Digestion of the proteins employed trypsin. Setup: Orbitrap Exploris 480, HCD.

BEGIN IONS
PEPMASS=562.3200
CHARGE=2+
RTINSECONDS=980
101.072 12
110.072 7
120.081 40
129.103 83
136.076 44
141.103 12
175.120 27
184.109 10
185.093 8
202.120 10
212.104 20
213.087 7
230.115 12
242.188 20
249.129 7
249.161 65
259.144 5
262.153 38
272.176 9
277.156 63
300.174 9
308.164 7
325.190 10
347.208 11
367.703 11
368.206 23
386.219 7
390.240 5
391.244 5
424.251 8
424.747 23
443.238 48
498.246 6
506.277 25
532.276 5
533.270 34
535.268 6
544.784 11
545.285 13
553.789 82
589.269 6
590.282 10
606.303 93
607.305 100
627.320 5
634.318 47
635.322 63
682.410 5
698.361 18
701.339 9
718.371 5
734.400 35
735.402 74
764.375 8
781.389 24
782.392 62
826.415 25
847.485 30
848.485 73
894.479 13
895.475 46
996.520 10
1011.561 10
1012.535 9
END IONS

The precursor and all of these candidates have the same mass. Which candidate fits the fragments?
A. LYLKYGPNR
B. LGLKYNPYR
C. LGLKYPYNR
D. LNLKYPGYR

LYLKYGPNR, candidate A.

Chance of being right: 0.99
Fragment ions:
mz,ion
606.303,y5
249.161,a2
277.156,b2
443.238,y4
136.076,imm Y
734.400,y6
847.485,y7
175.120,y1
368.206,y3-H2O
367.703,y6^2
424.251,y7^2
386.219,y3
589.269,y5-NH3
390.240,b3
259.144,b2-H2O
Probably co-isolated: QTLFTGEATR [z=2] - b2 230.115, y3 347.208, y5 533.270, y6 634.318, y7 781.389, y8 894.479